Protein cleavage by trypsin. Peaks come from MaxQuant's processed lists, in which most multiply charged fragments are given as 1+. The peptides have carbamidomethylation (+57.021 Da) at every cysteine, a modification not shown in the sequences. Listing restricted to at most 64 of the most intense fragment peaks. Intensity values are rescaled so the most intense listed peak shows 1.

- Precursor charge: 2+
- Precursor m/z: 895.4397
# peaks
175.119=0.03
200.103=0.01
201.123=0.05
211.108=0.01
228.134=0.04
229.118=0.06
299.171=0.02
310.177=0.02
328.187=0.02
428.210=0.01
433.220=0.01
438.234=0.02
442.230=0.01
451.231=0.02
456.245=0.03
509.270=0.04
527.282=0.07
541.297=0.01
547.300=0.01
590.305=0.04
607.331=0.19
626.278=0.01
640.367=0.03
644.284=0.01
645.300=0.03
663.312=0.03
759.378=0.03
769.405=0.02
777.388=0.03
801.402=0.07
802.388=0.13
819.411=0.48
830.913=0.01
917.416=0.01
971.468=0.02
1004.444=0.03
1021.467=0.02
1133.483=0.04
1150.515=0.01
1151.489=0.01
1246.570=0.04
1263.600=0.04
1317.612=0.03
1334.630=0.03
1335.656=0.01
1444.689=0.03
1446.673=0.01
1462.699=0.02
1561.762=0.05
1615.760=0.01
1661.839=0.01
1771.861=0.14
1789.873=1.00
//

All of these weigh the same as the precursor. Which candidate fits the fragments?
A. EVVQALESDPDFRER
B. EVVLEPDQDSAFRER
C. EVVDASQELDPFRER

A fits best. For the b and y ions, the match counts are 18 for A, 8 for B and 10 for C.

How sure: very high
Labelled peaks:
y(1)+: 175.119
y(4)+: 607.331
y(6)+: 819.411
y(8)+: 1021.467
y(9)+: 1150.515
y(10)+: 1263.600
y(11)+: 1334.630
y(12)+: 1462.699
y(13)+: 1561.762
y(14)++: 830.913
b(2)+: 229.118
b(3)+: 328.187
b(4)+: 456.245
b(5)+: 527.282
b(6)+: 640.367
b(7)+: 769.405
b(9)+: 971.468
b(14)+: 1615.760
y(4)-NH3+: 590.305
y(6)-H2O+: 801.402
y(6)-NH3+: 802.388
y(7)-NH3+: 917.416
y(8)-NH3+: 1004.444
y(9)-NH3+: 1133.483
y(10)-NH3+: 1246.570
y(11)-NH3+: 1317.612
y(12)-H2O+: 1444.689
b(2)-H2O+: 211.108
b(3)-H2O+: 310.177
b(4)-H2O+: 438.234
b(5)-H2O+: 509.270
a(2)+: 201.123
precursor+: 1789.873
internal QA: 200.103
internal VQ: 228.134
internal VQA: 299.171
internal FRE: 433.220
internal QALE: 442.230
internal PDFRE: 645.300